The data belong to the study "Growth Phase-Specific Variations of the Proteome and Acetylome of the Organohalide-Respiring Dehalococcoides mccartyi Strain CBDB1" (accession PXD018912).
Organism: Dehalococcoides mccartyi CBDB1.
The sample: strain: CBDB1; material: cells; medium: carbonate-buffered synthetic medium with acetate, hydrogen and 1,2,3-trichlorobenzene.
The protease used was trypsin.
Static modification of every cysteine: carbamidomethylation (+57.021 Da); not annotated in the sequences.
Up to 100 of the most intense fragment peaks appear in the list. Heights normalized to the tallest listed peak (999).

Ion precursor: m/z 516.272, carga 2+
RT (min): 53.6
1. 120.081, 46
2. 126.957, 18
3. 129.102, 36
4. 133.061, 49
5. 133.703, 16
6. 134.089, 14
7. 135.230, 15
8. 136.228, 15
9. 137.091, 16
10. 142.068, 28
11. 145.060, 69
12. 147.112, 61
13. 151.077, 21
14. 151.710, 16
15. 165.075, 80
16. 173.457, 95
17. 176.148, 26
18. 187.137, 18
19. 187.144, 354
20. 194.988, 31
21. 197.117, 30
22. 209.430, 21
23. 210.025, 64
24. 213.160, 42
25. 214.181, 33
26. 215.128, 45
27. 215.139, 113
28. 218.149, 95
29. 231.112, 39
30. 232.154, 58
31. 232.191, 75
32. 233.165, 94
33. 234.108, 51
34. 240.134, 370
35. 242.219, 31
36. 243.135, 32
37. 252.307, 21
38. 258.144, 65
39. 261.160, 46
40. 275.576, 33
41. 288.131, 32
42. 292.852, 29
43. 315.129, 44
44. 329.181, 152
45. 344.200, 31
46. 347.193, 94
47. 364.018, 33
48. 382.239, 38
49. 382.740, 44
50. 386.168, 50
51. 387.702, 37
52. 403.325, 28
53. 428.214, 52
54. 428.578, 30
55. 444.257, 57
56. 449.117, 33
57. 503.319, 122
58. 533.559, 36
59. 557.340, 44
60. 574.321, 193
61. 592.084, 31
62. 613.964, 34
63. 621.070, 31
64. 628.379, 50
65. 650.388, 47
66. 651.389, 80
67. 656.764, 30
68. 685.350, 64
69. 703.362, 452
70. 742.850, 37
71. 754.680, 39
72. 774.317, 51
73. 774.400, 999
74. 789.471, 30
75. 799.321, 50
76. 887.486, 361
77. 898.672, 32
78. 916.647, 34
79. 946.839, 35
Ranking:
* KEAEDALQK (uncertain)
* EKAEDALQK (outside chance)
Explained peaks under the best match:
y1-H2O 129.102
y1 147.112
b2-H2O 240.134
b2 258.144
b3 329.181
y7^2 387.702
internal DALQ 428.214
y5 574.321
y6-H2O 685.350
y6 703.362
y7 774.400